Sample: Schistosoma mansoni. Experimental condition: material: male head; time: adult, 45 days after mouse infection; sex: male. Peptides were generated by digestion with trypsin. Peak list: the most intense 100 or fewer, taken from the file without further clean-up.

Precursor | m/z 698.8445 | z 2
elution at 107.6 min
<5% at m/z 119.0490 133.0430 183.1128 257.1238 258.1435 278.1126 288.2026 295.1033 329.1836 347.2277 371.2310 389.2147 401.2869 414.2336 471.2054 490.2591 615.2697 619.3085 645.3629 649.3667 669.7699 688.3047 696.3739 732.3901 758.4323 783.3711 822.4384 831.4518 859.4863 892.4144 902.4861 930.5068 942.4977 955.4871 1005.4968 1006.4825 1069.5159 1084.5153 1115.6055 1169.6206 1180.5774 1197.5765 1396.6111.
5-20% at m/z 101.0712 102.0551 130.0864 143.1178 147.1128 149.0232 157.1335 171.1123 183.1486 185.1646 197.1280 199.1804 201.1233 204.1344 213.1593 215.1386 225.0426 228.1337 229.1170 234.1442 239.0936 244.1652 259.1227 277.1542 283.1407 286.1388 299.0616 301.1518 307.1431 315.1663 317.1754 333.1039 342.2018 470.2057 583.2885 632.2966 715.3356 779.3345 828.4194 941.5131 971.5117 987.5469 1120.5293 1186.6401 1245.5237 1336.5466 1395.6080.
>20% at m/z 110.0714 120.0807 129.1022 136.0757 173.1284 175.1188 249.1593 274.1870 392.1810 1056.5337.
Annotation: y1 175.12, y2 274.19, y3 389.21, y5 632.30, y6 779.33, y7 892.41, y8 1005.50, y9 1120.53, b2 277.15, b3 392.18, y5-NH3 615.27, y6-CH4SO 715.34, y7-CH4SO 828.42, y9-CH4SO 1056.53, y10-CH4SO 1169.62, a2 249.16, int. LDL 342.20, immonium E 102.06, immonium Y 136.08
First choice: YLDLLM(ox)NEDVR - 99%
Chemical formula: C60H97N15O21S; Mass error: +2.9 ppm; Cleavages seen: 8 of 10; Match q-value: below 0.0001; Protein: Lysine--tRNA ligase (A0A3Q0KK01); Position in protein: 191-201; Organism: Schistosoma mansoni; Order taken from the database: Y1-L2, N7-E8
Another precursor seems to contribute: IGDINSVIIYC(cam)K (2+, m/z 697.87): y1 147.11, b2 171.11, b3 286.14, y2 307.14, y3 470.21, y4 583.29, y5 696.37